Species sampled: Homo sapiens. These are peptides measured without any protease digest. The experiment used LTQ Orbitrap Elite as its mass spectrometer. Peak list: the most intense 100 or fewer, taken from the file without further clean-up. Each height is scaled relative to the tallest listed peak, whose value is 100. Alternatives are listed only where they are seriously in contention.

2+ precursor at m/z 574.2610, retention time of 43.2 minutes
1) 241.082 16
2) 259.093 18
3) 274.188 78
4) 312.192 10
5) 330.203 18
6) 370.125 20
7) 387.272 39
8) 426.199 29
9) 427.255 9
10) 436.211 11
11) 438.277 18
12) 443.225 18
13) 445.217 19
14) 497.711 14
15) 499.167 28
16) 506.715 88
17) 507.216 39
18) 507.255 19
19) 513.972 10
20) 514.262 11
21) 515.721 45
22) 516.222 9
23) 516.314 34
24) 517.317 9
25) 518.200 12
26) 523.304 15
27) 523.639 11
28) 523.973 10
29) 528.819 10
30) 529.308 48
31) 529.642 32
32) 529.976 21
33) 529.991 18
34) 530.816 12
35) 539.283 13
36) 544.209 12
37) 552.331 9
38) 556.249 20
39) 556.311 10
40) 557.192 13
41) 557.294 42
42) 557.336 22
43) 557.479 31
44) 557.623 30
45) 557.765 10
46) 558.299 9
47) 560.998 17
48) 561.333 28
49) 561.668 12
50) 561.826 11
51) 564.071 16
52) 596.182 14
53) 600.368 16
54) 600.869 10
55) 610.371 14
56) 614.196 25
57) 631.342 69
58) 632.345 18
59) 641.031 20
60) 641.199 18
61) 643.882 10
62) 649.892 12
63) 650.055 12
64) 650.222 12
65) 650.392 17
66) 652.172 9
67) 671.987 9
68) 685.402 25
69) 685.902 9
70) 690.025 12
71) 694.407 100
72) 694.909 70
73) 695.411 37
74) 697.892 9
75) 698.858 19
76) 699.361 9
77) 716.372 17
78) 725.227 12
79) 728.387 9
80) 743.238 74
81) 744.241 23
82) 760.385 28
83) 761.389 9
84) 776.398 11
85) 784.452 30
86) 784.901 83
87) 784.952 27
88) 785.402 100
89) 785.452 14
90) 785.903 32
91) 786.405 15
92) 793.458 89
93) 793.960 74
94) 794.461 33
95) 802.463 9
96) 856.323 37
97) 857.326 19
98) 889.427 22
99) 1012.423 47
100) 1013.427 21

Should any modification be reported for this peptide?
Nope.

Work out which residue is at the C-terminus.
Valine, i.e. V.

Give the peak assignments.
274.188 (y2); 387.272 (y3); 516.314 (y4); 631.342 (y5); 760.385 (y6); 889.427 (y7); 445.217 (y7 2+); 259.093 (b2); 515.721 (b8 2+); 436.211 (y7-H2O 2+); 241.082 (b2-H2O); 370.125 (b3-H2O); 499.167 (b4-H2O); 614.196 (b5-H2O); 743.238 (b6-H2O); 856.323 (b7-H2O); 1012.423 (b8-H2O); 506.715 (b8-H2O 2+); 514.262 (DEIR internal); 507.216 (b8-H2O 2+ 13C); 516.222 (b8 2+ 13C); 517.317 (y4 13C); 632.345 (y5 13C); 744.241 (b6-H2O 13C); 761.389 (y6 13C); 857.326 (b7-H2O 13C); 1013.427 (b8-H2O 13C)

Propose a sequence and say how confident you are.
EEEEDEIRV
Match confidence: high

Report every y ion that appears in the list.
y2, y3, y4, y5, y6 and y7.

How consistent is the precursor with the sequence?
Theoretical m/z 574.2593; mass error +2.9 ppm.